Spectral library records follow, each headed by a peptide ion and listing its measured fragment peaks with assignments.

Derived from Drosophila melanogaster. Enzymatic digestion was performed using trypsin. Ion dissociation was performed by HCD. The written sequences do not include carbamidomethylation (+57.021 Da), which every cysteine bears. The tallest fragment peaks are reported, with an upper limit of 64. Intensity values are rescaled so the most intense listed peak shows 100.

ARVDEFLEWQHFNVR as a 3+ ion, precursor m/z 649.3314
mz[101.072]=11 (imm. Q)
mz[102.056]=17 (imm. E)
mz[106.718]=3
mz[110.072]=40 (imm. H)
mz[120.081]=34 (imm. F)
mz[129.103]=7
mz[130.066]=18
mz[132.081]=4
mz[136.076]=4
mz[143.119]=4
mz[159.092]=92 (imm. W)
mz[170.061]=5
mz[171.113]=3
mz[175.120]=24 (y1)
mz[185.129]=9
mz[187.087]=7
mz[204.114]=7
mz[210.143]=10
mz[210.155]=24
mz[211.120]=10 (b2-NH3)
mz[228.147]=4 (b2)
mz[243.135]=5 (internal-LE)
mz[249.099]=6
mz[274.188]=6 (y2)
mz[284.198]=13
mz[285.136]=5 (internal-HF)
mz[298.119]=11
mz[303.405]=9
mz[315.146]=5 (internal-WQ)
mz[336.684]=19 (y5²⁺)
mz[355.236]=5
mz[371.205]=4 (y3-NH3)
mz[388.232]=17 (y3)
mz[391.709]=4
mz[392.203]=6 (y6-NH3²⁺)
mz[442.243]=19 (b4)
mz[493.753]=6 (y7²⁺)
mz[535.301]=63 (y4)
mz[571.285]=26 (b5)
mz[655.333]=7 (y5-NH3)
mz[664.309]=5
mz[672.360]=100 (y5)
mz[690.359]=6 (a6)
mz[706.343]=4 (b11²⁺)
mz[718.355]=57 (b6)
mz[728.396]=4
mz[783.393]=17 (y6-NH3)
mz[791.428]=4
mz[800.419]=43 (y6)
mz[803.444]=14 (a7)
mz[831.440]=38 (b7)
mz[836.899]=4 (b13²⁺)
mz[932.488]=17 (a8)
mz[951.466]=4
mz[960.482]=88 (b8)
mz[969.473]=4 (y7-NH3)
mz[986.499]=32 (y7)
mz[1001.567]=11
mz[1115.541]=14 (y8)
mz[1118.562]=6 (a9)
mz[1145.557]=4
mz[1146.562]=16 (b9)
mz[1246.626]=6 (a10)
mz[1274.621]=19 (b10)
Confidence: near certain

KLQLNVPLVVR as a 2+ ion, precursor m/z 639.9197
mz[101.072]=10 (imm. Q)
mz[101.108]=8 (a1)
mz[104.054]=13
mz[120.081]=99
mz[129.103]=95
mz[130.087]=8
mz[133.044]=15
mz[136.076]=16
mz[147.077]=21
mz[147.113]=10
mz[159.077]=21
mz[171.114]=12
mz[175.120]=30 (y1)
mz[195.114]=9
mz[197.129]=7
mz[197.165]=15
mz[200.140]=7
mz[212.140]=12
mz[214.156]=8
mz[215.140]=8
mz[218.151]=9
mz[224.177]=8 (b2-H2O)
mz[230.114]=7
mz[233.166]=81
mz[242.151]=35
mz[242.187]=15 (b2)
mz[248.125]=23
mz[261.160]=17
mz[274.188]=9 (y2)
mz[303.395]=32
mz[339.167]=10
mz[341.183]=8
mz[352.236]=13 (b3-H2O)
mz[355.235]=7 (internal-LQL)
mz[370.246]=17 (b3)
mz[375.080]=24
mz[474.149]=7
mz[483.331]=9 (b4)
mz[509.269]=8
mz[510.323]=9
mz[576.317]=43
mz[580.344]=8 (b5-NH3)
mz[583.395]=100 (y5)
mz[589.177]=7
mz[631.406]=7 (precursor-NH3²⁺)
mz[656.328]=11
mz[657.333]=12
mz[675.387]=12
mz[682.464]=28 (y6)
mz[696.442]=13 (b6)
mz[769.411]=19
mz[770.415]=33
mz[790.412]=28
mz[796.507]=81 (y7)
mz[853.447]=7
mz[870.462]=7
mz[871.464]=15
mz[889.480]=11
mz[909.592]=77 (y8)
mz[1016.532]=11
mz[1017.533]=36
mz[1020.625]=15 (y9-NH3)
mz[1037.652]=80 (y9)
mz[1150.734]=47 (y10)
Confidence: near certain